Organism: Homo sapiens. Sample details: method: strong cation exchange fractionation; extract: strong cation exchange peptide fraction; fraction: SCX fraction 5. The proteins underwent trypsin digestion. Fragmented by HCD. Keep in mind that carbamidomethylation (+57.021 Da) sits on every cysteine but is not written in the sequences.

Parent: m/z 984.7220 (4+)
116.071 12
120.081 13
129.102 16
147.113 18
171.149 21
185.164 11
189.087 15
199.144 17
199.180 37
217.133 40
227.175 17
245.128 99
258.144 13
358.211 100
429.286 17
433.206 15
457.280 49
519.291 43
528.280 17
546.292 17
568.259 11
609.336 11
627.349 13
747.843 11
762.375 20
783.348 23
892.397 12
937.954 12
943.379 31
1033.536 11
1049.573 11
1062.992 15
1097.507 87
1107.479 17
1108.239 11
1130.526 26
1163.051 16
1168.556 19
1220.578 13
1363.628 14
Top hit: STPFIVPSSPTEQEGRQDKPMDTSVLSEEGGEPFQK picked at isotope +1
Confidence: 0.90
Modifications: none
Formula: C169H264N44O62S
Explained intensity: 49%
Source protein: TP53-binding protein 1 (TP53BP1, Q12888)
Location: 372-407
Ion assignments:
120.08	Imm-F
129.10	y1-H2O+
147.11	y1+
189.09	b2+
258.14	a3+
358.21	internal-PFI
433.21	b4+
457.28	internal-PFIV
519.29	y4+
528.28	b5-H2O+
546.29	b5+
627.35	b6-H2O+
762.38	y7+
1097.51	y30+++
1130.53	y31+++
1220.58	y11+